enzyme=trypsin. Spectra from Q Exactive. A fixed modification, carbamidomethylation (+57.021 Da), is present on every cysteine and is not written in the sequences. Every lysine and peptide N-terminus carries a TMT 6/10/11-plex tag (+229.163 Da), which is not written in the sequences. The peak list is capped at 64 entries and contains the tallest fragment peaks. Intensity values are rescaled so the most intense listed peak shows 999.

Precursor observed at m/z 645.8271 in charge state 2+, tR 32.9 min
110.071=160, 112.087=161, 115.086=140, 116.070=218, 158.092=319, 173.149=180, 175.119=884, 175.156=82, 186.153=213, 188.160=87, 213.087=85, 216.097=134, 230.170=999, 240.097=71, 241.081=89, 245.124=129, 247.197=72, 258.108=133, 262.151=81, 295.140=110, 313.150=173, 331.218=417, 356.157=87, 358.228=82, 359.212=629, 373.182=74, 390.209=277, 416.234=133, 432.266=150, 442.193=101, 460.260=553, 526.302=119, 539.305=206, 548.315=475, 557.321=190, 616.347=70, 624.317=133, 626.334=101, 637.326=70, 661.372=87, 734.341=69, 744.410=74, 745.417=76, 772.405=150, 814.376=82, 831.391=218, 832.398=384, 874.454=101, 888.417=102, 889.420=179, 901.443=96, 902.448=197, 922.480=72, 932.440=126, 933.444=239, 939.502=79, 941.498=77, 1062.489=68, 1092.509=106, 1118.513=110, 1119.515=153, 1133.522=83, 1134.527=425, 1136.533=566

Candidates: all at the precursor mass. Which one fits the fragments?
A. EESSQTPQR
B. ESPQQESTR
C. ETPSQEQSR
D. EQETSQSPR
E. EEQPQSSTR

It's C: ETPSQEQSR. Matches (b and y ions) = 3 for A, 3 for B, 10 for C, 3 for D and 3 for E.

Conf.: 0.99
Matched peaks:
112.09,imm(R-NH3)
158.09,y1-NH3
175.12,y1
230.17,intact tag
245.12,y2-NH3
262.15,y2
295.14,int PSQ-H2O
313.15,int PSQ
331.22,a1
359.21,b1
373.18,y3-NH3
390.21,y3
432.27,a2
442.19,int PSQE
460.26,b2
539.31,b3-H2O
626.33,b4-H2O
734.34,y6
744.41,a5
772.41,b5
814.38,y7-NH3
831.39,y7
901.44,b6
932.44,y8